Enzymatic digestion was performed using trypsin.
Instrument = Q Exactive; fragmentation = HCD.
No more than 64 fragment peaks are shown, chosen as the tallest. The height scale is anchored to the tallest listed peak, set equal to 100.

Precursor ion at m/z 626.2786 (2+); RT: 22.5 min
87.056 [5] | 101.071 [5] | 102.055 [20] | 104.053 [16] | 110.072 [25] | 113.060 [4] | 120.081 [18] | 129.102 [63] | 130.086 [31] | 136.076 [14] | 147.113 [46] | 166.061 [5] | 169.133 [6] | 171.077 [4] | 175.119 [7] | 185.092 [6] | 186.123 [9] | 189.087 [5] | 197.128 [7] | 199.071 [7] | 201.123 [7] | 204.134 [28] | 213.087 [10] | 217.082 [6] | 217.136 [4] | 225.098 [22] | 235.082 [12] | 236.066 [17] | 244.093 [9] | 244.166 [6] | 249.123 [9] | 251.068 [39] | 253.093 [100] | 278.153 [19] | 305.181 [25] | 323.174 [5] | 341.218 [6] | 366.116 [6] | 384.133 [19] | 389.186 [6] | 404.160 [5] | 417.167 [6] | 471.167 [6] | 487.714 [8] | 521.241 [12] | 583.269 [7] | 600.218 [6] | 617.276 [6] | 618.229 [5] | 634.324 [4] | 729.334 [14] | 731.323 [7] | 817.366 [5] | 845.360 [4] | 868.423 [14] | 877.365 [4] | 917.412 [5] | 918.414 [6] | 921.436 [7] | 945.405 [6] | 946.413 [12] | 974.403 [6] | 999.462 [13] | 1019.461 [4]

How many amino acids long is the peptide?
It contains 10 residues.

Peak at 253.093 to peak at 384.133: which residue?
It works out to 131.040, which fits methionine (M) (residue mass 131.040).

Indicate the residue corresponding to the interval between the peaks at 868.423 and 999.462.
The peaks are 131.039 apart, matching methionine (M) with residue mass 131.040.

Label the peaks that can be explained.
147.113 = y1 +K | 278.153 = y2 +M | 521.241 = y4 +NE | 634.324 = y5 +I | 868.423 = y7 +SF | 999.462 = y8 +M | 253.093 = b2 +DH | 384.133 = b3 +M | 471.167 = b4 +S | 618.229 = b5 +F | 731.323 = b6 +I | 845.360 = b7 +N | 974.403 = b8 +E | 129.102 = y1-H2O | 130.086 = y1-NH3 | 389.186 = y3-H2O | 235.082 = b2-H2O | 600.218 = b5-H2O | 225.098 = a2 | 817.366 = a7 | 946.413 = a8 | 617.276 = parent-H2O²⁺ | 244.093 = int NE | 87.056 = N immonium | 102.055 = E immonium | 104.053 = M immonium | 110.072 = H immonium | 120.081 = F immonium

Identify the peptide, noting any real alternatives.
DHMSFINEMK
Conf.: 0.99
Competing matches: none found

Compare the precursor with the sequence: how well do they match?
The expected m/z is 626.2785, making the error +0.2 ppm.

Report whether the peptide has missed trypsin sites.
No missed cleavages.

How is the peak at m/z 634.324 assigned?
The ion at m/z 634.324 is y5, corresponding to the last 5 residues (INEMK), charge 1+.